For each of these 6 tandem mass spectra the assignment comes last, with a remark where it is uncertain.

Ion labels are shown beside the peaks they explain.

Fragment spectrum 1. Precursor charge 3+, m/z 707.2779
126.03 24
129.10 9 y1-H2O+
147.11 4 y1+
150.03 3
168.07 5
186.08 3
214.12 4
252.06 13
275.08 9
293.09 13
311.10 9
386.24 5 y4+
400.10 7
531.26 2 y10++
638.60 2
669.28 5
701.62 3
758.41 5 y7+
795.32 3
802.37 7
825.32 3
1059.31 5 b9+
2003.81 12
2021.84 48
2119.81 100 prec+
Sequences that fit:
- KESS(+79.97)DDSDDSSEDEKPAAK [20%]
- KES(+79.97)SDDSDDSSEDEKPAAK [20%]
- KESSDDS(+79.97)DDSSEDEKPAAK [20%]
These differ only in where the modification sits.

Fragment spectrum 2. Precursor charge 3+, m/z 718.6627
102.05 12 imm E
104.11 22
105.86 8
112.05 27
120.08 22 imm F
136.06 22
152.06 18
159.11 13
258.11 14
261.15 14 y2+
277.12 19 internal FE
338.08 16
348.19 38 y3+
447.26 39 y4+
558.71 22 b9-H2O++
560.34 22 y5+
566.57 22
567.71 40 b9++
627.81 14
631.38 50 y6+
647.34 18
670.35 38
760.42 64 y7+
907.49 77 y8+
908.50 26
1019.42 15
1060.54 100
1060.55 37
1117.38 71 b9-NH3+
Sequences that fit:
- QLSHS(+79.97)QDEEIFEAIVSNK [50%]
- QLS(+79.97)HSQDEEIFEAIVSNK [40%]
These differ only in where the modification sits.
Source protein: RanBP-type and C3HC4-type zinc finger-containing protein 1 (A0A913YEF7); Residues: 1025-1042

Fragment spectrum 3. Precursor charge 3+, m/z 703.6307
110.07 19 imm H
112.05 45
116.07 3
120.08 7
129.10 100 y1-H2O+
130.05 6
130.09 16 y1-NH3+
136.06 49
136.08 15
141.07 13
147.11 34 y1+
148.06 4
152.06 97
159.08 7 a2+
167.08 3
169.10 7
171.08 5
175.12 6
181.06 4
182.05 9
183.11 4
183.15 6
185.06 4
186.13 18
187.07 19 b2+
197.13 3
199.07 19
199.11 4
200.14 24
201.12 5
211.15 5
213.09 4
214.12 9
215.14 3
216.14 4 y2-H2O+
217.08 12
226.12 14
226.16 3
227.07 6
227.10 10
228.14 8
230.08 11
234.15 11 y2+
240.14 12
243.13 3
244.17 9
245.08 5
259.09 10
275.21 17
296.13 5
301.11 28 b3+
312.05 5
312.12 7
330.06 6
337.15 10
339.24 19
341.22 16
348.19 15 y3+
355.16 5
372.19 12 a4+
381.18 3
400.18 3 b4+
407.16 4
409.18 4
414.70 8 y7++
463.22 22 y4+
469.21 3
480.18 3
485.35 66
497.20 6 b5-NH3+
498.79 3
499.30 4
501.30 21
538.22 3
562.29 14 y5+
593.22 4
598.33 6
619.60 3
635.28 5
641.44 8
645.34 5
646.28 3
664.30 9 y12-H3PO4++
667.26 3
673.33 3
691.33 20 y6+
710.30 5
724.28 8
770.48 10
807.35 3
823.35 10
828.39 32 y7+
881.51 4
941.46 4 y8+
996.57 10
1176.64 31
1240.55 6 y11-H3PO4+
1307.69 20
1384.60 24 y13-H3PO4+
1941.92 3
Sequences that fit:
- ADNVNLGSDS(+79.97)DIHEVDNSK [65%]
- ADNVNLGS(+79.97)DSDIHEVDNSK [35%]
These differ only in where the modification sits.

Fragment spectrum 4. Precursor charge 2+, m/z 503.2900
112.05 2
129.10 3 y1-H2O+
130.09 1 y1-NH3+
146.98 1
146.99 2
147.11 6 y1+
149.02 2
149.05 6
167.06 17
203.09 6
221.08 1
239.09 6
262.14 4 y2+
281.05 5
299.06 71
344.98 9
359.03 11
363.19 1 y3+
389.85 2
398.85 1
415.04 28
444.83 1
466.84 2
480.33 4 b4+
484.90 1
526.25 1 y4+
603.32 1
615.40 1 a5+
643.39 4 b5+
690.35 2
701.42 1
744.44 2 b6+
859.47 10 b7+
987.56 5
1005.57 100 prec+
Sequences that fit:
- RLPIYTDK [90%]
Theoretical neutral mass: 1004.5655 Da; Intensity explained: 43%; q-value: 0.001

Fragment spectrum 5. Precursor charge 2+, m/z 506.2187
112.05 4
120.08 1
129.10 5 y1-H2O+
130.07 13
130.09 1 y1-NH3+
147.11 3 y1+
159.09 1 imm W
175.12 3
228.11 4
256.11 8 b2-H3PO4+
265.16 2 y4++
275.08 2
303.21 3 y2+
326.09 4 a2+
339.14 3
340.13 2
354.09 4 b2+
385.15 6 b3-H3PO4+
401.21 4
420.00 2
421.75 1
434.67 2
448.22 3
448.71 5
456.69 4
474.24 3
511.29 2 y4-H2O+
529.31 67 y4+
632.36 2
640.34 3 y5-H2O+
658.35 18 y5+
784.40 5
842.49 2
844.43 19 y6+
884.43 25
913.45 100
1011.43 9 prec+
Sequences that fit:
- S(+79.97)WEPERK [99%]
Theoretical neutral mass: 1010.4223 Da; Intensity explained: 45%; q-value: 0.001; Source protein: ENTH domain-containing protein (A0A913X6F6); Residues: 194-200

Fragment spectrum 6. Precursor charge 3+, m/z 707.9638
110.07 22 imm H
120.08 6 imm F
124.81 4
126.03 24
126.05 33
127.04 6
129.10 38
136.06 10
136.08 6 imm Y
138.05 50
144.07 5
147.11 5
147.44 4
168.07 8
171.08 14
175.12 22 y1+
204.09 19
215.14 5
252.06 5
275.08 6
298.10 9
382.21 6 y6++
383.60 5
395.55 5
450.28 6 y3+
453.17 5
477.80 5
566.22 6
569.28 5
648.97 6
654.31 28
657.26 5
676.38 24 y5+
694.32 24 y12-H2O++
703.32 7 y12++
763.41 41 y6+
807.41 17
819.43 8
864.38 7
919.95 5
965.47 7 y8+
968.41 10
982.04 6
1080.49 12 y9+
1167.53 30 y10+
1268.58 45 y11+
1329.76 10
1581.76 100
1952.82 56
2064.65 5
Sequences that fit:
- VS(+79.97)EASYHTSDSDSPEKFR [55%]
- VSEAS(+79.97)YHTSDSDSPEKFR [40%]
- VSEASY(+79.97)HTSDSDSPEKFR [5%]
These differ only in where the modification sits.
Source protein: START domain-containing protein (A0A913YAM3); Residues: 254-271

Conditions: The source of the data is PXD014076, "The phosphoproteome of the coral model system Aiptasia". The sample is from Exaiptasia diaphana. The protease used was trypsin. Charge deconvolution was applied to those fragments whose charge was readable.